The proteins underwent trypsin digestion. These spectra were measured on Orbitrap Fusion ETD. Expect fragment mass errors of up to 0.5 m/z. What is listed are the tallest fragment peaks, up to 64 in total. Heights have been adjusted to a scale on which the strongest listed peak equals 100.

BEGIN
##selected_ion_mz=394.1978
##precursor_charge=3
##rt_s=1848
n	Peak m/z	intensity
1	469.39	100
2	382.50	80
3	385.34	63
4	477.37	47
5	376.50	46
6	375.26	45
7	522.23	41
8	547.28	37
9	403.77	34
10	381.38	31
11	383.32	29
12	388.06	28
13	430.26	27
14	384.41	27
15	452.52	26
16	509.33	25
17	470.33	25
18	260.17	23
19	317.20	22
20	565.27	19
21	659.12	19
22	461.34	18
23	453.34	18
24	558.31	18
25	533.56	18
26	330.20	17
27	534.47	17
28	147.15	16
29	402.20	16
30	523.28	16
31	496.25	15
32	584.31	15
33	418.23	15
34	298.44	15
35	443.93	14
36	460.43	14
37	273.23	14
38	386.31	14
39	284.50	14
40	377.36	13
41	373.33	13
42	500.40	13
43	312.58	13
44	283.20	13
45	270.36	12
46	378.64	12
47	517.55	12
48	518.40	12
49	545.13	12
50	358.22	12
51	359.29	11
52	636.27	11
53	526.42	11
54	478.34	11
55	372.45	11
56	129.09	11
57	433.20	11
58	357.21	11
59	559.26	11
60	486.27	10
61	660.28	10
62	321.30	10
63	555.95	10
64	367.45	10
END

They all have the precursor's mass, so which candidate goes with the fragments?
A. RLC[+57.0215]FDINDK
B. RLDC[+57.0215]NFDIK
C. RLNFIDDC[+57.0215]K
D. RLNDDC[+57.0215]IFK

B (RLDC[+57.0215]NFDIK). b and y ions with a match: 6 for A, 14 for B, 4 for C and 7 for D.

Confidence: 99%
Annotated peaks: a1 or y1-H2O 129.09; y1 147.15; y2 260.17; b4++ 273.23; b5++ 330.20; a3 or y3-H2O 357.21; y3 375.26; b3 385.34; b3 isotope 386.31; b6++ 403.77; b7++ 461.34; y4 522.23; y4 isotope 523.28; b4 545.13; y5 636.27